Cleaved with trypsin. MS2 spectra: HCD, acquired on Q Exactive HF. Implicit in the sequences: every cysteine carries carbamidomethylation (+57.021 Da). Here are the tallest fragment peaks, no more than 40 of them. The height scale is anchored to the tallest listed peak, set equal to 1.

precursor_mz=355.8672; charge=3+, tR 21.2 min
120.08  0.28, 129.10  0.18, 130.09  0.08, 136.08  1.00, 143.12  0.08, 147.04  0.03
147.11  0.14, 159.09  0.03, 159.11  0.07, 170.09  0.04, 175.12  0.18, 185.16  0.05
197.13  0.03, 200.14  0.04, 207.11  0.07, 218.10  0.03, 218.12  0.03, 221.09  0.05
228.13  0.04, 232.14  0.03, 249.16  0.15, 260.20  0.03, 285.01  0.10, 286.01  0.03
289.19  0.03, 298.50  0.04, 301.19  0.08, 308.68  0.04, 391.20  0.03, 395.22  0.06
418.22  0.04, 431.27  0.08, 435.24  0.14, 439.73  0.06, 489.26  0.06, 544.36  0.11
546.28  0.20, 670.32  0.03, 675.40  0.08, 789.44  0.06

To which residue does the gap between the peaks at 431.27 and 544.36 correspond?
Gap of 113.09 observed, consistent with residue mass 113.08 for leucine or isoleucine (L/I).

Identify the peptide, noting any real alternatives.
{"YINMIQKR": "99%"}

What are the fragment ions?
immonium Y: 136.08
y1: 175.12
internal IN-CO: 200.14
internal IN: 228.13
a2: 249.16
b3: 391.20
y6(2+): 395.22
y3: 431.27
y4: 544.36
y5: 675.40
y6: 789.44

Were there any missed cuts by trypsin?
1 altogether: after K7.

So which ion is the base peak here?
At m/z 136.08 the ion is immonium Y, which denotes the immonium ion of tyrosine.

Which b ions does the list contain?
b3.